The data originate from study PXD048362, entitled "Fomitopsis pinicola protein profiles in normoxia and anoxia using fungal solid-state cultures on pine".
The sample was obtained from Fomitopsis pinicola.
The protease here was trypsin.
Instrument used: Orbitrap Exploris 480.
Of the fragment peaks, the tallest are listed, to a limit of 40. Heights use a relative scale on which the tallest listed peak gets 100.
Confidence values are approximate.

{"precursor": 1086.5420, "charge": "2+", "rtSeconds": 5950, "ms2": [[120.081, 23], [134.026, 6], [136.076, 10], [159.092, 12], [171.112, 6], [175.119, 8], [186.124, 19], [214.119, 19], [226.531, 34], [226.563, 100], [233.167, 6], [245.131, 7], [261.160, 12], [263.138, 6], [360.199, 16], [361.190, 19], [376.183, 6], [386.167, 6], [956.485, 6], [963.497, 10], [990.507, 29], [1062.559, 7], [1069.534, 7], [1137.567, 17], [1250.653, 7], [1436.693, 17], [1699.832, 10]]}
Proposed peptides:
1. NVFLDFGEIFPFLSADGQR (prob. 90%)
Mods: none; Molecular formula: C102H146N24O29; Theoretical neutral mass: 2171.0688 Da; Error: +0.3 ppm; Matched intensity: 41%; Bond coverage: 7 of 18; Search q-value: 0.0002; Measured neutral mass: 2171.069 Da; Stretches of unproven order: N1-V2, L4-E8, P11-D16, G17-Q18
Peak annotations: {"120.081": "Imm-F", "175.119": "y1", "186.124": "a2", "214.119": "b2", "233.167": "internal FL-28", "261.160": "internal FL", "360.199": "y3", "361.190": "b3", "990.507": "y9", "1137.567": "y10", "1250.653": "y11"}